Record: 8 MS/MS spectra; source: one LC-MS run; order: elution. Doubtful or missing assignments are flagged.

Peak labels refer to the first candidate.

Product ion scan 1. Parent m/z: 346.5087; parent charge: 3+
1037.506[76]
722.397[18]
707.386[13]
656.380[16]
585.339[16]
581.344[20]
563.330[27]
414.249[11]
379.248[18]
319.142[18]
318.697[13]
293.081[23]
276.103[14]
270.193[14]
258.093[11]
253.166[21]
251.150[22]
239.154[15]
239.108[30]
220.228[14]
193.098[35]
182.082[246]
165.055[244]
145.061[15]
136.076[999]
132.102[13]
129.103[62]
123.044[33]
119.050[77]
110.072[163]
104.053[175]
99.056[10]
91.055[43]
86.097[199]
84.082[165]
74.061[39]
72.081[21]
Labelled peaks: {"182.082": "y1 +Y", "379.248": "b3 +KIH", "581.344": "b5 +TT", "563.330": "b5-H2O", "1037.506": "precursor", "145.061": "int SG", "251.150": "int IH", "258.093": "int MSG-H2O", "276.103": "int MSG", "74.061": "imm. T", "84.082": "imm. K-NH3", "86.097": "imm. L/I", "104.053": "imm. M", "110.072": "imm. H", "136.076": "imm. Y"}
Proposed sequence: KIHTTMSGY
Reliability: 90%
Also possible: none close
Calculated mass: 1036.5012 Da
Share of listed intensity explained: 74%
Source protein: Nucleolar protein 6 (NOL6, Q9H6R4)
Order taken from the database: K1-H3, M6-G8

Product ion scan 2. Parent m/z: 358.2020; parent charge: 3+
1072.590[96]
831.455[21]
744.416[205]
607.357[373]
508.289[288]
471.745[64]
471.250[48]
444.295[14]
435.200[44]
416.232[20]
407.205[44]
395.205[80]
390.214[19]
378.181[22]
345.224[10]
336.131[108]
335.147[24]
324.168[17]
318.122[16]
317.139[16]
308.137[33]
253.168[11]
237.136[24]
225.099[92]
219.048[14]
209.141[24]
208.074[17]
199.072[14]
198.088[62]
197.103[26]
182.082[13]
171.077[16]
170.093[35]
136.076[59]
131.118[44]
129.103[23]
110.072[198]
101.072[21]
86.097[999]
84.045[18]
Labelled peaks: {"182.082": "y1 +Y", "395.205": "y3 +RG", "508.289": "y4 +I", "607.357": "y5 +V", "744.416": "y6 +H", "831.455": "y7 +S", "416.232": "y7++", "378.181": "y3-NH3", "471.250": "y8-H2O++", "471.745": "y8-NH3++", "1072.590": "precursor", "197.103": "int SH-CO", "209.141": "int HV-CO", "225.099": "int SH", "237.136": "int HV", "324.168": "int SHV", "84.045": "imm. Q-NH3", "86.097": "imm. L/I", "101.072": "imm. Q", "110.072": "imm. H", "136.076": "imm. Y"}
Proposed sequence: IQSHVIRGY
Reliability: 99%
Also possible: none close
Calculated mass: 1071.5825 Da
Share of listed intensity explained: 83%
Source protein: Pyridoxal kinase (PDXK, O00764)
Order taken from the database: I1-Q2, R7-G8

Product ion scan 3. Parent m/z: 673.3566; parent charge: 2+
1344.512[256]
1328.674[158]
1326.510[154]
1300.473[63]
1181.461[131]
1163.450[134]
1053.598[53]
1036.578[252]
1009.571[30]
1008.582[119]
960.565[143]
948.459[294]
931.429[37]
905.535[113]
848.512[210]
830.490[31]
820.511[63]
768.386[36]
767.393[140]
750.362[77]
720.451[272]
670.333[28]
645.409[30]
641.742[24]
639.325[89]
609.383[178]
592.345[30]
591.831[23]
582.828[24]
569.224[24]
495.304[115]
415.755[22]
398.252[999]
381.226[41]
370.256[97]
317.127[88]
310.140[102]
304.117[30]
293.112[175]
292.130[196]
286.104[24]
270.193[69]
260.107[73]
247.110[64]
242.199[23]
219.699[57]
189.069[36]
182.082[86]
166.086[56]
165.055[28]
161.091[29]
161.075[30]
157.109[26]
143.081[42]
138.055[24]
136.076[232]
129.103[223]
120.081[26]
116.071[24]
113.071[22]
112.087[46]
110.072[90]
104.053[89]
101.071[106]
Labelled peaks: {"182.082": "y1 +Y", "310.140": "y2 +Q", "948.459": "y8", "270.193": "b2 +RL", "398.252": "b3 +Q", "495.304": "b4 +P", "720.451": "b6 +PK", "848.512": "b7 +Q", "905.535": "b8 +G", "1036.578": "b9 +M", "582.828": "b10++ +Q", "292.130": "y2-H2O", "293.112": "y2-NH3", "931.429": "y8-NH3", "381.226": "b3-NH3", "830.490": "b7-H2O", "415.755": "b7-H2O++", "242.199": "a2", "370.256": "a3", "820.511": "a7", "1008.582": "a9", "161.075": "int GM-CO", "189.069": "int GM", "260.107": "int MQ", "317.127": "int QGM", "639.325": "int PPKQGM", "670.333": "int PKQGMQ", "101.071": "imm. Q", "104.053": "imm. M", "112.087": "imm. R-NH3", "136.076": "imm. Y"}
Proposed sequence: RLQPPKQGMQY
Reliability: 99%
Also possible: none close
Calculated mass: 1344.6972 Da
Share of listed intensity explained: 63%
Source protein: Mitochondrial ubiquitin ligase activator of NFKB 1 (MUL1, Q969V5)
Order taken from the database: R1-L2, P5-K6

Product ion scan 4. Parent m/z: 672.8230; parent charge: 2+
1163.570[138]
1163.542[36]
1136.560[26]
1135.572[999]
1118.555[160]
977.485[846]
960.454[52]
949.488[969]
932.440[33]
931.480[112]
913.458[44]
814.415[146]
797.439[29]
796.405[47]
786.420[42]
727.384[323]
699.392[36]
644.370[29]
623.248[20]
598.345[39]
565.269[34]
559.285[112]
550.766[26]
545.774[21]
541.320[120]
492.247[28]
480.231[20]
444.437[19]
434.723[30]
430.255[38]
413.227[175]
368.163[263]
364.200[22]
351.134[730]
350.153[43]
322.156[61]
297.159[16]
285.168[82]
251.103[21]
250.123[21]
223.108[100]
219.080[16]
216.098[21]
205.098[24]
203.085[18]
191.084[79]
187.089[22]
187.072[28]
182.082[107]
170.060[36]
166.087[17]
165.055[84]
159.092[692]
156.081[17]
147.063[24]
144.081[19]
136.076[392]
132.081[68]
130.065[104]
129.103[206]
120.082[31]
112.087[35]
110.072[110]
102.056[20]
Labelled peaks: {"182.082": "y1 +Y", "368.163": "y2 +W", "285.168": "b2 +RQ", "413.227": "b3 +Q", "541.320": "b4 +K", "598.345": "b5 +G", "727.384": "b6 +E", "364.200": "b6++", "814.415": "b7 +S", "977.485": "b8 +Y", "1163.570": "b9 +W", "350.153": "y2-H2O", "796.405": "b7-H2O", "960.454": "b8-NH3", "699.392": "a6", "786.420": "a7", "949.488": "a8", "1135.572": "a9", "187.072": "int GE", "223.108": "int SY-CO", "251.103": "int SY", "102.056": "imm. E", "112.087": "imm. R-NH3", "136.076": "imm. Y", "159.092": "imm. W"}
Proposed sequence: RQQKGESYWY
Reliability: 99%
Also possible: none close
Calculated mass: 1343.6258 Da
Share of listed intensity explained: 69%
Source protein: Intermembrane lipid transfer protein VPS13D (VPS13D, Q5THJ4)
Order taken from the database: R1-Q2

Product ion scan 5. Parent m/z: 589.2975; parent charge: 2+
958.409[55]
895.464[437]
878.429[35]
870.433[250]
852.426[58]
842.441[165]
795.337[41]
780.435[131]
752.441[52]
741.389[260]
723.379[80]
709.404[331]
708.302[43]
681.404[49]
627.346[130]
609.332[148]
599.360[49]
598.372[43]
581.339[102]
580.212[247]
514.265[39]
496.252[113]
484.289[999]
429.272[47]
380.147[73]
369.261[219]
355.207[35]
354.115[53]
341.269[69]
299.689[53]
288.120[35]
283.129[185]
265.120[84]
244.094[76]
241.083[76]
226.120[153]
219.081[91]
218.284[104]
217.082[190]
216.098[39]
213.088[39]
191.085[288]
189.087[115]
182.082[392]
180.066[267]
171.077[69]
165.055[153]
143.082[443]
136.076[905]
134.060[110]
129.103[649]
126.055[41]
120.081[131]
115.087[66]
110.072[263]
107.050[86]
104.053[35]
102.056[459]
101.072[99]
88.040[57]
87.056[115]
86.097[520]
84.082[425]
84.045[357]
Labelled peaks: {"182.082": "y1 +Y", "283.129": "y2 +T", "369.261": "b3 +RVI", "484.289": "b4 +D", "581.339": "b5 +P", "709.404": "b6 +Q", "355.207": "b6++", "780.435": "b7 +A", "895.464": "b8 +D", "265.120": "y2-H2O", "380.147": "y3-H2O", "878.429": "b8-NH3", "341.269": "a3", "681.404": "a6", "752.441": "a7", "288.120": "int ADT", "84.045": "imm. Q-NH3", "86.097": "imm. L/I", "88.040": "imm. D", "101.072": "imm. Q", "136.076": "imm. Y"}
Proposed sequence: RVIDPQADTY
Reliability: 99%
Also possible: none close
Calculated mass: 1176.5775 Da
Share of listed intensity explained: 45%
Source protein: Melanoma-associated antigen E2 (MAGEE2, Q8TD90)
Order taken from the database: R1-I3

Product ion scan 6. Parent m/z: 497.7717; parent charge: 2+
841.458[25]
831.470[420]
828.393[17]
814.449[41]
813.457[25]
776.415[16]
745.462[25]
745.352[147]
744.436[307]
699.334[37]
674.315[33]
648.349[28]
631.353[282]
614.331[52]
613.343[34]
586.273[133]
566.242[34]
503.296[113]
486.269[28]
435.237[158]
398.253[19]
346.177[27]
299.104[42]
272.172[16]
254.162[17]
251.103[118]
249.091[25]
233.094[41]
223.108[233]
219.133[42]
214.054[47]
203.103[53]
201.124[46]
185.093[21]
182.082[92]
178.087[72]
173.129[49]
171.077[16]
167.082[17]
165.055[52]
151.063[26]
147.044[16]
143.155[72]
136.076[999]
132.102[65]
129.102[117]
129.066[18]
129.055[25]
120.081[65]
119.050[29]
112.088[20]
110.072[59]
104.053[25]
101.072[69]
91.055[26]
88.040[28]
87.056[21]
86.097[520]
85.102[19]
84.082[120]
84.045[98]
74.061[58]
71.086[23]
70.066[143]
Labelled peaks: {"132.102": "y1 +L", "219.133": "y2 +S", "503.296": "y4 +RQ", "631.353": "y5 +Q", "744.436": "y6 +L", "831.470": "y7 +S", "251.103": "b2 +YS", "648.349": "b5 +LQR", "776.415": "b6 +Q", "201.124": "y2-H2O", "486.269": "y4-NH3", "613.343": "y5-H2O", "614.331": "y5-NH3", "813.457": "y7-H2O", "814.449": "y7-NH3", "233.094": "b2-H2O", "346.177": "b3-H2O", "223.108": "a2", "398.253": "int LQR", "84.045": "imm. Q-NH3", "86.097": "imm. L/I", "101.072": "imm. Q", "112.088": "imm. R-NH3", "136.076": "imm. Y"}
Proposed sequence: YSLQRQSL
Reliability: 99%
Also possible: none close
Calculated mass: 993.5243 Da
Share of listed intensity explained: 64%
Source protein: Cell division cycle-associated protein 4 (CDCA4, Q9BXL8)
Order taken from the database: none

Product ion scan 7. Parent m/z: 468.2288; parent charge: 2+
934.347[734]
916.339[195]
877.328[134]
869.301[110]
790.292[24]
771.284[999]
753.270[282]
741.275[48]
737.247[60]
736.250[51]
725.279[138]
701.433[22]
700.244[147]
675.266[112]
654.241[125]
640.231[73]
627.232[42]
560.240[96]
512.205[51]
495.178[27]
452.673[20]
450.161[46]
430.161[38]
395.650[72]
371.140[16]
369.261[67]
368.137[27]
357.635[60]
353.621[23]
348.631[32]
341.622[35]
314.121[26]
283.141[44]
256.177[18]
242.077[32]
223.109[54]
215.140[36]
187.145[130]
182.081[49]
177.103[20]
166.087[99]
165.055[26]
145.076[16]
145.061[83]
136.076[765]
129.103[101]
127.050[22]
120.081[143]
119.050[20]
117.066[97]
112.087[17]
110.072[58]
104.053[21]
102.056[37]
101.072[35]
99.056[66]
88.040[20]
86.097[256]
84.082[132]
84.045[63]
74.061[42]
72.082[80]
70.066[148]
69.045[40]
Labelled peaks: {"166.087": "y1 +F", "223.109": "y2 +G", "215.140": "b2 +TI", "74.061": "a1", "187.145": "a2", "70.066": "imm. P", "84.045": "imm. Q-NH3", "86.097": "imm. L/I", "88.040": "imm. D", "101.072": "imm. Q", "120.081": "imm. F"}
Proposed sequence: TIDPGQTGF
Reliability: 80%
Also possible: none close

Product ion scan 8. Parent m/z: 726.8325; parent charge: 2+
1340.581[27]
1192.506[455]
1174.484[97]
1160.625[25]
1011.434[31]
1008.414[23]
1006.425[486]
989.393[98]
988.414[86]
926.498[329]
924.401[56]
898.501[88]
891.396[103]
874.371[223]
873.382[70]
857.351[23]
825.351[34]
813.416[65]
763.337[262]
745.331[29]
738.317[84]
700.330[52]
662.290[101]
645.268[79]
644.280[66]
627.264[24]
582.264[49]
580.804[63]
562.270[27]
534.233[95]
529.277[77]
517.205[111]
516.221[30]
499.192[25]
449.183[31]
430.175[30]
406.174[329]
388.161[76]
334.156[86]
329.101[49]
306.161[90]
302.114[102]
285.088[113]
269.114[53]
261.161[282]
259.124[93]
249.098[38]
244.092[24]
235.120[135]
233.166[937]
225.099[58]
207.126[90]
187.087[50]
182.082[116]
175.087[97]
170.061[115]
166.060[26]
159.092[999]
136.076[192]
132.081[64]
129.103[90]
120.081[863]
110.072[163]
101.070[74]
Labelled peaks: {"182.082": "y1 +Y", "269.114": "y2 +S", "406.174": "y3 +H", "534.233": "y4 +Q", "662.290": "y5 +Q", "763.337": "y6 +T", "891.396": "y7 +Q", "1006.425": "y8 +D", "1192.506": "y9 +W", "261.161": "b2 +LF", "562.270": "b4 +WD", "388.161": "y3-H2O", "516.221": "y4-H2O", "517.205": "y4-NH3", "644.280": "y5-H2O", "645.268": "y5-NH3", "745.331": "y6-H2O", "873.382": "y7-H2O", "874.371": "y7-NH3", "988.414": "y8-H2O", "989.393": "y8-NH3", "1174.484": "y9-H2O", "233.166": "a2", "225.099": "int HS", "244.092": "int DQ", "302.114": "int WD", "306.161": "int FW-CO", "334.156": "int FW", "430.175": "int WDQ", "449.183": "int FWD", "101.070": "imm. Q", "110.072": "imm. H", "120.081": "imm. F", "136.076": "imm. Y", "159.092": "imm. W"}
Proposed sequence: LFWDQTQQHSY
Reliability: 99%
Also possible: none close
Calculated mass: 1451.6470 Da
Share of listed intensity explained: 77%
Source protein: Kremen protein 2 (KREMEN2, Q8NCW0)
Order taken from the database: L1-F2

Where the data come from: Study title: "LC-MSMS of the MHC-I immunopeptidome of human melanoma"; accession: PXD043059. Source species: Homo sapiens. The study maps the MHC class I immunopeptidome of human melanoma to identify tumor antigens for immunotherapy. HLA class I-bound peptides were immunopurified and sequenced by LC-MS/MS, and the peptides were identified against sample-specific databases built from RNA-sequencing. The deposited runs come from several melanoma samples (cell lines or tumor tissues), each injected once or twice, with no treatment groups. Sample details: extract: MHC class I immunoprecipitated peptides. These peptides were analyzed without prior protease digestion. The mass spectrometer used for acquisition was orbitrap.